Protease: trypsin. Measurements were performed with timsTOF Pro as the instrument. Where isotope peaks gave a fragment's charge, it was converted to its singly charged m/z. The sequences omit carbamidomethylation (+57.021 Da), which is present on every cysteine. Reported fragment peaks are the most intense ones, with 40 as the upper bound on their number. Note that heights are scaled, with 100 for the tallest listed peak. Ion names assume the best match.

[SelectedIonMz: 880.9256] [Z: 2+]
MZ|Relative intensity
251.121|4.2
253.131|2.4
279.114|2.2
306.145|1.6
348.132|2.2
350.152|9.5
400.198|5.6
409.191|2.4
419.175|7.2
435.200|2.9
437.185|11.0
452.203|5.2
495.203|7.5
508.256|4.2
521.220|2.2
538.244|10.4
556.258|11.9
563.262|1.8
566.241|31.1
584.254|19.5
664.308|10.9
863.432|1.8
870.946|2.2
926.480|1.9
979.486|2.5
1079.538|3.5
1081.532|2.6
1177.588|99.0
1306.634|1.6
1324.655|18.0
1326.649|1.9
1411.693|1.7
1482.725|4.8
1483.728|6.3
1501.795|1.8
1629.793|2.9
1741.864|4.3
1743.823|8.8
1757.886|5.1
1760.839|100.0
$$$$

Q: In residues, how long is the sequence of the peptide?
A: 14 amino acid residues.

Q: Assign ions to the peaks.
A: 253.131 = y2 +PH, 400.198 = y3 +F, 563.262 = y4 +Y, 664.308 = y5 +T, 979.486 = y7 +TK[+86.0368], 1177.588 = y9 +PT, 1324.655 = y10 +F, 1411.693 = y11 +S, 1482.725 = y12 +A, 1629.793 = y13 +F, 279.114 = b2 +MF, 350.152 = b3 +A, 437.185 = b4 +S, 584.254 = b5 +F, 1306.634 = y10-H2O, 419.175 = b4-H2O, 566.241 = b5-H2O, 251.121 = a2, 409.191 = a4, 556.258 = a5, 1760.839 = p, 306.145 = int FAS, 1483.728 = y12 13C

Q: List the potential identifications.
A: MFASFPTTK[+86.0368]TYFPH
How sure: probable, 90%
Other candidates: nothing close

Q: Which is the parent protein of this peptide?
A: Hemoglobin subunit alpha (Hba, P01942), residues 33 to 46 (other genes whose proteins hold it: 8).

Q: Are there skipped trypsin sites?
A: No, none.

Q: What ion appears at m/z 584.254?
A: That's b5 at m/z 584.254, in other words the first 5 residues (MFASF), charge 1+.

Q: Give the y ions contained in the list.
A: y2, y3, y4, y5, y7, y9, y10, y11, y12 and y13.